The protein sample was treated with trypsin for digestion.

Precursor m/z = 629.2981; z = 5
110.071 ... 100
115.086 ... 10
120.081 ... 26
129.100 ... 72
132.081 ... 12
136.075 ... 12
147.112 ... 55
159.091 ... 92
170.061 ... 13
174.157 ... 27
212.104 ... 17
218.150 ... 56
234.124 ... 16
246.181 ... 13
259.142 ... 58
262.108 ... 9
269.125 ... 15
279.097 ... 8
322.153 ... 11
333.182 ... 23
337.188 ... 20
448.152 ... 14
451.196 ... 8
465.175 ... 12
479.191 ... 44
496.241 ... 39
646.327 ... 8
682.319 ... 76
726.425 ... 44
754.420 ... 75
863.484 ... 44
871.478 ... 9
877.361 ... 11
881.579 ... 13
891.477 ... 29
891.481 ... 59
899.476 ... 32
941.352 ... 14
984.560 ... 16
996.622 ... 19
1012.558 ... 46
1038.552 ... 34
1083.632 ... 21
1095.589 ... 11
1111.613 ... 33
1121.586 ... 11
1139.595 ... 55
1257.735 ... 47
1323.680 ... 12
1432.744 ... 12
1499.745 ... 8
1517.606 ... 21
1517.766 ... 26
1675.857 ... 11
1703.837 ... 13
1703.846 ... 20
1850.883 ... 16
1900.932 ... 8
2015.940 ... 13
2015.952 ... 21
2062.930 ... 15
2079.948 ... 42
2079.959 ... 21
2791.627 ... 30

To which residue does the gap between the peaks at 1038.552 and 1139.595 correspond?
A difference of 101.043 is observed; it matches threonine (T), residue mass 101.048.

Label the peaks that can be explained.
Imm-H at 110.071, Imm-F at 120.081, Imm-Y at 136.075, y1 at 147.112, Imm-W at 159.091, internal PN at 212.104, y2 at 218.150, internal PNG at 269.125, internal YD at 279.097, internal PSH at 322.153, internal WYD at 465.175, y4 at 496.241, y5 at 682.319, a7 at 726.425, b7 at 754.420, a8 at 863.484, b8 at 891.481, b9 at 1038.552, b10-H2O at 1121.586, b10 at 1139.595, b12 at 1323.680, b14-H2O at 1499.745, b14 at 1517.766, a15 at 1675.857, b15 at 1703.837, b16 at 1850.883, b17-CH4SO at 1900.932, b18-CH4SO at 2015.952, b18-NH3 at 2062.930, b18 at 2079.948

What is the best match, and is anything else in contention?
SLNRPSVHFTPSHGWM[Oxidation]NDPNGLWYDAK, probable, 90%